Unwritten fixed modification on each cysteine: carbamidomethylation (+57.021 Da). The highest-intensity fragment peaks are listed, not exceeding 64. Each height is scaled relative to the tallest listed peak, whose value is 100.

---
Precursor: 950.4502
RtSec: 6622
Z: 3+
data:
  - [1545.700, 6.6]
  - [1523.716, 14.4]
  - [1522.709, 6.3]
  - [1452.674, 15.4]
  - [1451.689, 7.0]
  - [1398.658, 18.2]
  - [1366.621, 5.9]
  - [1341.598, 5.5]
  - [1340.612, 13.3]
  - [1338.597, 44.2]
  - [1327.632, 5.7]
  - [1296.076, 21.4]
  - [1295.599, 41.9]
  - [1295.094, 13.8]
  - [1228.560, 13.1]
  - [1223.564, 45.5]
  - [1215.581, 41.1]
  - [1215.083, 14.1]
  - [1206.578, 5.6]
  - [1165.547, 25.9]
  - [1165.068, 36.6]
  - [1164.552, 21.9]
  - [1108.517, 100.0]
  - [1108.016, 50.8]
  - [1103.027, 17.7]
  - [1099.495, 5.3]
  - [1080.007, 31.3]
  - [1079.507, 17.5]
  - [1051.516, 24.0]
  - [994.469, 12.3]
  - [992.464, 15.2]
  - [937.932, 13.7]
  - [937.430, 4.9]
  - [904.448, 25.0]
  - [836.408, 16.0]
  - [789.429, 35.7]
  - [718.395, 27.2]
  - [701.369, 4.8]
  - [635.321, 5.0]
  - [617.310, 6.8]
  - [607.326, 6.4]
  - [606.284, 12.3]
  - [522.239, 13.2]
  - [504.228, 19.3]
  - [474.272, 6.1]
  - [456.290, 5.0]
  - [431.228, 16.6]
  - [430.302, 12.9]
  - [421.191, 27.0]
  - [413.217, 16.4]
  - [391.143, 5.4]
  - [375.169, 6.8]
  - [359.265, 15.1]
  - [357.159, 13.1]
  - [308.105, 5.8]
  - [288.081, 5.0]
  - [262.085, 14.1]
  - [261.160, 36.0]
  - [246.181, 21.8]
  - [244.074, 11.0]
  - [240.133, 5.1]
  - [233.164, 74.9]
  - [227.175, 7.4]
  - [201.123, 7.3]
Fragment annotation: internal-TV at 201.12; a2 at 233.16; internal-CT-H2O at 244.07; y2 at 246.18; b2 at 261.16; internal-CT at 262.09; internal-DGD at 288.08; internal-FC at 308.11; internal-CTL-H2O at 357.16; y3 at 359.27; internal-CTL at 375.17; b3 at 421.19; y4 at 430.30; b4-H2O at 504.23; b4 at 522.24; a5 at 607.33; b5-H2O at 617.31; b5 at 635.32; y6-NH3 at 701.37; y6 at 718.40; y7 at 789.43; y8 at 904.45; y17 2+ at 937.43; y9 at 1051.52; y20 2+ at 1079.51; y20 2+ 13C at 1080.01; y21-NH3 2+ at 1099.50; y21 2+ at 1108.02; y21 2+ 13C at 1108.52; y22 2+ at 1164.55; y23-NH3 2+ at 1206.58; y23 2+ at 1215.08; y11 at 1223.56; b11 at 1228.56; y24 2+ at 1295.09; b12 at 1327.63; y12 at 1338.60; b13 at 1398.66; y13 at 1451.69; y14 at 1522.71
Peptide: LFCTLGGNIETVAIDGDFDACQALVK plus a sodium ion in place of a proton (+21.982 Da), site not determined 90%
Protein match: Threonine synthase (thrC, P00934); Residues: 169-194; Protein's organism: Escherichia coli

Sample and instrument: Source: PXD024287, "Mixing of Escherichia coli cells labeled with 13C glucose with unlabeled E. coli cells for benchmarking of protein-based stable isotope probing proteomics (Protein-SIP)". The biological source of the sample is Escherichia coli. Digestion of the proteins employed trypsin. Acquisition details: instrument Q Exactive Plus, fragmentation HCD.